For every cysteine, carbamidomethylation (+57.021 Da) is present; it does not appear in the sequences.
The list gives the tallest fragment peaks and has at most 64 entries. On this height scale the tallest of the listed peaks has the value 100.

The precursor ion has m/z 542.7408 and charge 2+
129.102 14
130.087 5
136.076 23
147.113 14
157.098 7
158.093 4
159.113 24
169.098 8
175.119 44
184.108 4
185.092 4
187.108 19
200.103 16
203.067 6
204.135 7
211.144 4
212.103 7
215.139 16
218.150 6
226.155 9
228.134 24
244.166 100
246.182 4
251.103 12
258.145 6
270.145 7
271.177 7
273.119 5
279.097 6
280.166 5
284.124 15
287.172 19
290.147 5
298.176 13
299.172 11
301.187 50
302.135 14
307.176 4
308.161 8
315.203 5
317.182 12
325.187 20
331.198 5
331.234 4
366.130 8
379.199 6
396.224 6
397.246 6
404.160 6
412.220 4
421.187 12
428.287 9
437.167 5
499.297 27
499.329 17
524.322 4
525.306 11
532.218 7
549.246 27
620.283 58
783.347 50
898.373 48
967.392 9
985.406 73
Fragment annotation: 985.406 -> y8, 620.283 -> y5, 783.347 -> y6, 898.373 -> y7, 175.119 -> y1, 549.246 -> y4, 159.113 -> a2, 136.076 -> imm(Y), 187.108 -> b2, 200.103 -> AQ internal, 284.124 -> b3-H2O, 302.135 -> b3, 421.187 -> y3, 251.103 -> DY-CO internal, 967.392 -> y8-H2O, 366.130 -> SDY internal, 169.098 -> b2-H2O, 532.218 -> y4-NH3, 279.097 -> DY internal, 404.160 -> y3-NH3, 203.067 -> SD internal, 437.167 -> SDYA internal, 290.147 -> y2, 273.119 -> y2-NH3, 158.093 -> y1-NH3
First choice: VSDYAQMDR
P(correct): 0.99
Mods: none; Monoisotopic mass: 1083.4655 Da; Explained intensity: 51%; Backbone bonds with an ion: 8 of 8; Protein: T-complex protein 1 subunit delta (CCT4, P50991); Protein positions: 266-274; Taxon: Homo sapiens; Precursor neutral mass: 1083.467 Da; Residues whose order the peaks leave open: none

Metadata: Origin (species): Homo sapiens. Conditions of this sample: clinical group: histologically normal; time: adult; material: monocytes; extract: basic reversed-phase peptide fractionation; method: basic reversed-phase fractionation, LTQ Orbitrap Elite; fraction: 15. Fragmentation mode: HCD.